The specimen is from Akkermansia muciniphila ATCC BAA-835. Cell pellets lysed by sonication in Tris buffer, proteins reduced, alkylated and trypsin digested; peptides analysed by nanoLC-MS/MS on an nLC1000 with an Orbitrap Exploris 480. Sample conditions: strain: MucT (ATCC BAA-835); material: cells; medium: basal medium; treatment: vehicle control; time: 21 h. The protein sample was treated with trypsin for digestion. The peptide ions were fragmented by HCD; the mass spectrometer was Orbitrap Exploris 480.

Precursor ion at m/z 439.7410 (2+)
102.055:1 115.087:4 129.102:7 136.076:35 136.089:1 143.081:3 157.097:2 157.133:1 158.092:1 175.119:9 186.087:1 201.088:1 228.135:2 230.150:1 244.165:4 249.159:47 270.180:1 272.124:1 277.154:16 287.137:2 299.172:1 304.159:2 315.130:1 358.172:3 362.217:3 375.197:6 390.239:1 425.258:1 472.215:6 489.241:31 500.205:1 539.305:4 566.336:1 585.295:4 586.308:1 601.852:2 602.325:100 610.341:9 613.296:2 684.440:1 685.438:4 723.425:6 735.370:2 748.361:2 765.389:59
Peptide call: IYLNAER
ID confidence: 99%
Elemental formula: C39H63N11O12
Theoretical neutral mass: 877.4658 Da
Error: +1.9 ppm
Share of listed intensity explained: 84%
Bond coverage: 6 of 6
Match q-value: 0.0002
Protein's organism: Akkermansia muciniphila
Observed mass: 877.467 Da
Residues whose order the peaks leave open: none
Fragment assignments:
102.055 Imm-E
136.076 Imm-Y
158.092 y1-NH3
175.119 y1
186.087 int(NA)
201.088 int(AE)
228.135 int(LN)
249.159 a2
277.154 b2
287.137 y2-NH3
299.172 int(LNA)
304.159 y2
315.130 int(NAE)
358.172 y3-NH3
375.197 y3
390.239 b3
472.215 y4-NH3
489.241 y4
585.295 y5-NH3
602.325 y5
748.361 y6-NH3
765.389 y6
Probably co-isolated: GVLANLHR/2 at m/z 440.26, with b2 157.097, b3 270.180, y3 425.258, y4 539.305, y5 610.341, y6 723.425